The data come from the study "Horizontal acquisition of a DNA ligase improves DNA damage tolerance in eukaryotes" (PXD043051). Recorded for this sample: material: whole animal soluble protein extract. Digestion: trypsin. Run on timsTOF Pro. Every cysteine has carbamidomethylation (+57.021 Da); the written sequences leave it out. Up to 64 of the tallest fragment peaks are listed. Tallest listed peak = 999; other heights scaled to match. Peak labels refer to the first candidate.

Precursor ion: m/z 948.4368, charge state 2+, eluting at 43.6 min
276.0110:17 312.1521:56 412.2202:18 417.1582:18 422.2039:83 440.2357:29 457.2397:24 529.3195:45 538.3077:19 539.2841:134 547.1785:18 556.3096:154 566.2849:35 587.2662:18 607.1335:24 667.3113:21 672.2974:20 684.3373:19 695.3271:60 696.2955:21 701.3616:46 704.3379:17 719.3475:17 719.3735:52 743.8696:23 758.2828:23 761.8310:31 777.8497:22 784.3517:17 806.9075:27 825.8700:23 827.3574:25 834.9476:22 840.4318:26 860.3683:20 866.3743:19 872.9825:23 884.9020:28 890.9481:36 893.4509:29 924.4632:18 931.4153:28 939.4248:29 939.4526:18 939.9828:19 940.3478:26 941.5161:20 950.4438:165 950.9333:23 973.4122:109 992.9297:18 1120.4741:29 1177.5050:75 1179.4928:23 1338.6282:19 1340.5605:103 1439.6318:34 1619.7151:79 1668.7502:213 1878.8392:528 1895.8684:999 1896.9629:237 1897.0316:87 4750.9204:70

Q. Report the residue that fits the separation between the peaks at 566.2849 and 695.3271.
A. They sit 129.0422 apart, and that matches glutamate (E) (residue mass 129.0426).

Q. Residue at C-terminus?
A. Lysine (K)

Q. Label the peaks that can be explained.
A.
  566.2849 y4
  695.3271 y5
  973.4122 y7
  1120.4741 y8
  1177.5050 y9
  1340.5605 y10
  1439.6318 y11
  784.3517 y12^2
  1668.7502 y13
  457.2397 b4
  556.3096 b5
  719.3735 b6
  825.8700 y13-H2O^2
  312.1521 b3-NH3
  538.3077 b5-H2O
  539.2841 b5-NH3
  701.3616 b6-H2O
  866.3743 b14-H2O^2
  939.4248 precursor-H2O^2
  1895.8684 precursor

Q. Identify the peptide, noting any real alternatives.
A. QVTQVYGFYDECMKK [almost certain]